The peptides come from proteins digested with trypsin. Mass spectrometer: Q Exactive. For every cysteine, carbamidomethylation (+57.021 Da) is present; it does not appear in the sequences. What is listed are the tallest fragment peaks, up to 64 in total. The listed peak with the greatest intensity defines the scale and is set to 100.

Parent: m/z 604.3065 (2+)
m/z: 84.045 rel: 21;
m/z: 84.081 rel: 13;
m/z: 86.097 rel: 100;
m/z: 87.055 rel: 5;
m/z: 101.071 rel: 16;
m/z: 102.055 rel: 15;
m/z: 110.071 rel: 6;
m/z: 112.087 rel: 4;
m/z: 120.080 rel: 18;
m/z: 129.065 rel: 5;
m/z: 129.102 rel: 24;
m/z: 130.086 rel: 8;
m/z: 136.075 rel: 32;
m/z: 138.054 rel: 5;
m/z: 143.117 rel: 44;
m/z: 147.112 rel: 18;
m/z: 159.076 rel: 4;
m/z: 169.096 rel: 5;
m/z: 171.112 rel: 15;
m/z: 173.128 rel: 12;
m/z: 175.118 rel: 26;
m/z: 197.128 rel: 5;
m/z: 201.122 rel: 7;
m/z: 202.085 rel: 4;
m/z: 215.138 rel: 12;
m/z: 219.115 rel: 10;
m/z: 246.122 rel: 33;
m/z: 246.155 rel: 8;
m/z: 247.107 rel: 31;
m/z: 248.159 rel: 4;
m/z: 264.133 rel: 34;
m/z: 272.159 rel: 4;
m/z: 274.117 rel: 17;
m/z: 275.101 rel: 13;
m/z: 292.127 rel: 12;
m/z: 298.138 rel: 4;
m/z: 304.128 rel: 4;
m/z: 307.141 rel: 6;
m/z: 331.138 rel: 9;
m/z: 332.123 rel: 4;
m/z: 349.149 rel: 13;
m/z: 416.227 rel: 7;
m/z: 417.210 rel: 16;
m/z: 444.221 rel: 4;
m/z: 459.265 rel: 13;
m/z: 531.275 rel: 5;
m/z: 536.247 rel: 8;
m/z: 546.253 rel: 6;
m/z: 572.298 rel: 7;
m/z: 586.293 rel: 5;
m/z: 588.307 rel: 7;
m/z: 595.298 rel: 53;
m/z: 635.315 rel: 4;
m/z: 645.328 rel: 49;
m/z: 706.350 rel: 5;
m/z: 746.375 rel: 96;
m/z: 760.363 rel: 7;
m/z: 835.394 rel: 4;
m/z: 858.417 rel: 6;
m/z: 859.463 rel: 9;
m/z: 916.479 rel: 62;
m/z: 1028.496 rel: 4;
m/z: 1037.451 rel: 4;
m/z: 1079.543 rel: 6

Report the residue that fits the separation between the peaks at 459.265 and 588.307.
Observed 129.042, residue mass 129.043, matched to glutamate (E).

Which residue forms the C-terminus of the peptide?
That is arginine (R).

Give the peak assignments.
175.118,y1
246.155,y2
459.265,y4
588.307,y5
645.328,y6
746.375,y7
859.463,y8
916.479,y9
1079.543,y10
292.127,b2
349.149,b3
274.117,b2-H2O
275.101,b2-NH3
331.138,b3-H2O
332.123,b3-NH3
444.221,b4-H2O
546.253,b5-NH3
101.071,a1
264.133,a2
595.298,parent-H2O++
143.117,int GI-CO
159.076,int TG
171.112,int GI
197.128,int IT-H2O
215.138,int IT
272.159,int GIT
84.045,immonium E-H2O
86.097,immonium L/I
87.055,immonium N
102.055,immonium E
112.087,immonium R-NH3
136.075,immonium Y

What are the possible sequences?
QYGITGENVAR
Confidence: almost certain

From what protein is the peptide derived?
CDK5 regulatory subunit associated protein 3 (CDK5RAP3, A0A671WQT3), residues 167 to 177.